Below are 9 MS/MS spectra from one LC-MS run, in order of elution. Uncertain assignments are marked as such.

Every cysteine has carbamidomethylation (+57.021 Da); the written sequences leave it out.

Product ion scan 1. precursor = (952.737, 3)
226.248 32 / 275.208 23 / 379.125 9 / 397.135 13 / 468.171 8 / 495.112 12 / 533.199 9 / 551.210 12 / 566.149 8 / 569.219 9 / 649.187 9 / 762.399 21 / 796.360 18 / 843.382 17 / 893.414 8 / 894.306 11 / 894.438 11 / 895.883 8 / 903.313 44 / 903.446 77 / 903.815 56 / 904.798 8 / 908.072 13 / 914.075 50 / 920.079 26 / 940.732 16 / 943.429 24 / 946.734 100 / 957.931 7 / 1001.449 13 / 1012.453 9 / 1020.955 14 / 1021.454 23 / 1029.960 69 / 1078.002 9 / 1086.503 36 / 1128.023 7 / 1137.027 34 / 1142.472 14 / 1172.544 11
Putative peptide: ET[Phospho]SDATLGSEENQQDKDHQCLDKK (45%); ETS[Phospho]DATLGSEENQQDKDHQCLDKK (40%)
What each peak is, taking the likeliest candidate: y2 +KK = 275.21, y14^2 = 893.41, y15^2 +E = 957.93, y16^2 +S = 1001.45, y17^2 +G = 1029.96, y18^2 +L = 1086.50, y19^2 +T = 1137.03, y20^2 +A = 1172.54, y17-18^2 = 1020.96, y17-17^2 = 1021.45, y19-18^2 = 1128.02, b4-18 = 495.11, b5-18 = 566.15, precursor-98^3 = 920.08, precursor-18^3 = 946.73

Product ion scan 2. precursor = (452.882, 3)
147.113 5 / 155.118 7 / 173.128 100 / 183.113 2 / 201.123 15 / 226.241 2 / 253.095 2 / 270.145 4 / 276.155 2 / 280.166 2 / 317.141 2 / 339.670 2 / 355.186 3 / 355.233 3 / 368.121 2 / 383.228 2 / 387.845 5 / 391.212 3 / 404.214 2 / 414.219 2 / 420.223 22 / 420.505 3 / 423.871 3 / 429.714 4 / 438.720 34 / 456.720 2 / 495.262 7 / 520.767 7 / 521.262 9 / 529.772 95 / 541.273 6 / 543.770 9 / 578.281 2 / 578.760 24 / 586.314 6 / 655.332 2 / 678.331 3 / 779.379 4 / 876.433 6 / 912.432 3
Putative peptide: SIS[Phospho]LPTHHQEK (99%)
Molecular formula: C55H90N17O21P
Bonds covered: 10 of 10
What each peak is: y1 +K = 147.11, y2 +E = 276.16, y3 +Q = 404.21, y4 +H = 541.27, y5 +H = 678.33, y5^2 = 339.67, y6 +T = 779.38, y7 +P = 876.43, y7^2 = 438.72, y8^2 +L = 495.26, y9^2 +S[Phospho] = 578.76, y10^3 +I = 423.87, b2 +SI = 201.12, b3 +S[Phospho] = 368.12, y7-18^2 = 429.71, y9-98^2 = 529.77, y10-98^2 = 586.31, b2-18 = 183.11, b3-98 = 270.15, b4-98 = 383.23, a2 = 173.13, precursor-98^3 = 420.22

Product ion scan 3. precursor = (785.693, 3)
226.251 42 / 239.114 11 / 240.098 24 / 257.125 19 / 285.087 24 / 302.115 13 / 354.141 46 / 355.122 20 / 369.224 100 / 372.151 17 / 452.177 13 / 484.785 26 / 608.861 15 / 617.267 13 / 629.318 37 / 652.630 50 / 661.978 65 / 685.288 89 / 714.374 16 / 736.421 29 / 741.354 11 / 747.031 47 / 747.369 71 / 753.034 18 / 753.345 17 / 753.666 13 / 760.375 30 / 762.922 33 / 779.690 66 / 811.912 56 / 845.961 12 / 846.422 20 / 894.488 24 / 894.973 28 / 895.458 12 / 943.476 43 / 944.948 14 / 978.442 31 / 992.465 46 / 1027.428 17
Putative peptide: QQDPPS[Phospho]PPRQQQQPLT[Phospho]PPR (90%)
Molecular formula: C94H153N31O36P2
Bonds covered: 5 of 18
Protein match: Putative extensin (At2g46630, Q9ZNU3)
What each peak is: y3 +PPR = 369.22, y6 +PLT[Phospho] = 760.38, y13^2 = 811.91, y16^2 +PPS[Phospho] = 992.47, y16^3 = 661.98, b2 +QQ = 257.13, b3 +D = 372.15, y13-98^2 = 762.92, y14-98^2 = 846.42, y16-98^2 = 943.48, b2-18 = 239.11, b2-17 = 240.10, b3-18 = 354.14, b3-17 = 355.12, b4-17 = 452.18, precursor-98^3 = 753.03, precursor-18^3 = 779.69

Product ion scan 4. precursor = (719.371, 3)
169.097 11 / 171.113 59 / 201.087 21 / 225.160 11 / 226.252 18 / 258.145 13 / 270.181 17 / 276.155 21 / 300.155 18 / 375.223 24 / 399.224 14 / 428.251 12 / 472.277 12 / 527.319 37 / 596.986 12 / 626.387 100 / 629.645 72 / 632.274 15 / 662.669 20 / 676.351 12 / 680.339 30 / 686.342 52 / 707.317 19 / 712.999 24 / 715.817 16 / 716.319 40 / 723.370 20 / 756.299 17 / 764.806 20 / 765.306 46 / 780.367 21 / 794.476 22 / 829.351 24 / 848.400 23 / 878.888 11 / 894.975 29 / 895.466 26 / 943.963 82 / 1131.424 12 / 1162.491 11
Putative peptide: VAVPDTQPLSNPPRT[Phospho]PMKK (45%); VAVPDTQPLS[Phospho]NPPRTPMKK (15%); none of these (40%)
What each peak is, taking the likeliest candidate: y12^2 = 723.37, y16^2 = 943.96, y16^3 = 629.65, y17^3 +V = 662.67, y18^3 +A = 686.34, b2 +VA = 171.11, b3 +V = 270.18, y16-98^2 = 894.98

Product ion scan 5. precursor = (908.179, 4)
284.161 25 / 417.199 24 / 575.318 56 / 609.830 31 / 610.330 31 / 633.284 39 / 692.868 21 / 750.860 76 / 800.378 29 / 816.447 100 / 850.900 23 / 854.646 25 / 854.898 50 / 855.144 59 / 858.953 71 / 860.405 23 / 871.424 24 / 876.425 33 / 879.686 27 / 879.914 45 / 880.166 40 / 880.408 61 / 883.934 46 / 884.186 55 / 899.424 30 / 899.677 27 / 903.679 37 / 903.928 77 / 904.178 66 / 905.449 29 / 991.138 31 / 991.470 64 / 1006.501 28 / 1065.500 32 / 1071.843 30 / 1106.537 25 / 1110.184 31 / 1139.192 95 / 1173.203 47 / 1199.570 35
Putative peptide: ITSDGGQEETTLGESNPLKGDPSS[Phospho]PHVPEESVKK (85%); none of these (15%)
Molecular formula: C149H242N41O62P
Bonds covered: 10 of 33
What each peak is: y7 = 816.45, y10^2 +PHV = 575.32, y13^2 +PSS[Phospho] = 750.86, y20^2 = 1106.54, y22^2 +GE = 1199.57, y24^3 +TL = 871.42, y27^3 +EET = 991.14, y30^3 +GGQ = 1071.84, y31^3 +D = 1110.18, y32^3 +S = 1139.19, y32^4 = 854.65, b4 = 417.20, b21^2 = 1065.50, y11-98^2 = 609.83, b3-18 = 284.16, precursor-18^4 = 903.68, precursor-17^4 = 903.93, y11-98^2 isotope = 610.33, y32^4 isotope = 854.90, y32^4 2nd isotope = 855.14, precursor-17^4 isotope = 904.18, y27^3 isotope = 991.47

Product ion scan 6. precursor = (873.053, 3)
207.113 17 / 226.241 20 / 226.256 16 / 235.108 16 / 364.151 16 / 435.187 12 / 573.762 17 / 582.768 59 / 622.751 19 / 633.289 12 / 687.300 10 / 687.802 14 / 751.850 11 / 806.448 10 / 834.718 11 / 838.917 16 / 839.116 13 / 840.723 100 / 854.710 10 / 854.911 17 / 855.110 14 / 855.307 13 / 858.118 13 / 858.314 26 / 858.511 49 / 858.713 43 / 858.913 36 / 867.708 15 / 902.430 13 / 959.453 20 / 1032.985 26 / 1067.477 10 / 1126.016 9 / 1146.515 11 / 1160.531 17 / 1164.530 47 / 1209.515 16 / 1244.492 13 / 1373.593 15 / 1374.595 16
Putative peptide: S[Phospho]ISGEFNSLTKPEQEQQQDSER (45%); SIS[Phospho]GEFNSLTKPEQEQQQDSER (5%); none of these (50%)
What each peak is, taking the likeliest candidate: y11 = 1373.59, y11^2 = 687.30, y20-17^2 = 1160.53, y11^2 isotope = 687.80, y11 isotope = 1374.60

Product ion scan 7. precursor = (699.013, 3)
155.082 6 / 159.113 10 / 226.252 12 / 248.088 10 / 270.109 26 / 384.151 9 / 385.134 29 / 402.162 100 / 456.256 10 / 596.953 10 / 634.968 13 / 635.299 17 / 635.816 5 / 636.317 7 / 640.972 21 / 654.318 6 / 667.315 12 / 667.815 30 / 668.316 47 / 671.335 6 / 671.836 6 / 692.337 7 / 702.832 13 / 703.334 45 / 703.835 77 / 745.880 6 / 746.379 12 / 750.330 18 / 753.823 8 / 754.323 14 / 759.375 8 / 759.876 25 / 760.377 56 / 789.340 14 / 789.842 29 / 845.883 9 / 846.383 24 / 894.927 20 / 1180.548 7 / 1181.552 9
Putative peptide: LAAAGIVPPTPDSS[Phospho]PGQPPSR (45%); LAAAGIVPPTPDS[Phospho]SPGQPPSR (10%); LAAAGIVPPT[Phospho]PDSSPGQPPSR (5%); none of these (40%)
What each peak is, taking the likeliest candidate: y4 = 456.26, y14^2 = 750.33

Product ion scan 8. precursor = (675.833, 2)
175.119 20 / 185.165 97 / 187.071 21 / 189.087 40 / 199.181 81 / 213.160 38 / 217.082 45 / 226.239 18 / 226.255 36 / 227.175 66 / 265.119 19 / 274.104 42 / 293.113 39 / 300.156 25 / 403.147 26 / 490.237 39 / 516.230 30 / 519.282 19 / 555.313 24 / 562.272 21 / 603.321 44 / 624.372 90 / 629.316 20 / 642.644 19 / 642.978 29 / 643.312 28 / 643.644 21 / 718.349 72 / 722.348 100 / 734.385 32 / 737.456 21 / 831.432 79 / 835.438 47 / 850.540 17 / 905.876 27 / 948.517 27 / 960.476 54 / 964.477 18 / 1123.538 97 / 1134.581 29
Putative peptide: SEGELLPS[Phospho]PTLK (65%); SEGELLPSPT[Phospho]LK (25%)
What each peak is, taking the likeliest candidate: y6 = 722.35, y7 +L = 835.44, y8 +L = 948.52, y10 +GE = 1134.58, b2 +SE = 217.08, b3 +G = 274.10, b4 +E = 403.15, b5 +L = 516.23, b6 +L = 629.32, y6-98 = 624.37, y7-98 = 737.46, y8-98 = 850.54, a2 = 189.09, GEL internal = 300.16
Another precursor seems to contribute: LLYELDLSNNR, charge 2, m/z 675.36; its peaks: y1 = 175.12, b2 = 227.18, y4 = 490.24, b4 = 519.28, y5 = 603.32, y6 = 718.35, y7 = 831.43, y8 = 960.48, y9 = 1123.54

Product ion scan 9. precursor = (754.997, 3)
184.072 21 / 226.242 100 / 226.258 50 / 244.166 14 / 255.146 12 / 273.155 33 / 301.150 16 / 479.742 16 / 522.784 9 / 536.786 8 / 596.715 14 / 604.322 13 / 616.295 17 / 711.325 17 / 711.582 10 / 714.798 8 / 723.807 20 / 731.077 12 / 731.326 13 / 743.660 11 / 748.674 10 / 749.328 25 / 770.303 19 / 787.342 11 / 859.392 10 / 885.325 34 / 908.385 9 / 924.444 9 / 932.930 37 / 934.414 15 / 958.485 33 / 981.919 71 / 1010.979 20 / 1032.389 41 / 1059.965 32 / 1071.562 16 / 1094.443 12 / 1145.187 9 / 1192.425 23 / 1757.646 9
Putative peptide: GSGVFRPQELCFDTEES[Phospho]PK (95%)
Molecular formula: C94H144N25O36PS
Bonds covered: 10 of 18
What each peak is: y2 +PK = 244.17, y6 = 770.30, y7 +D = 885.33, y8 +F = 1032.39, y9 +C = 1192.43, y9^2 = 596.72, y14^2 = 908.39, y15^2 +F = 981.92, y17^2 +GV = 1059.97, b4 = 301.15, b6 +FR = 604.32, b9 +PQE = 958.49, b9^2 = 479.74, b10 +L = 1071.56, b11^2 +C = 616.30, y7-98 = 787.34, y8-98 = 934.41, y9-98 = 1094.44, y14-98^2 = 859.39, y15-98^2 = 932.93, y17-98^2 = 1010.98, b3-18 = 184.07, a4 = 273.16, precursor-17^3 = 749.33

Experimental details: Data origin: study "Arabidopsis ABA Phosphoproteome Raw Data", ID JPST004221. Material from Arabidopsis thaliana was analysed. Recorded for this sample: strain: Col-0; genotype: wild type; material: root; treatment: abscisic acid (ABA); dose: 50 µM; time: 0 min; extract: phosphopeptide enrichment (HAMMOC). Peptides were produced with trypsin as the protease. MS/MS on Q Exactive, fragmentation by HCD.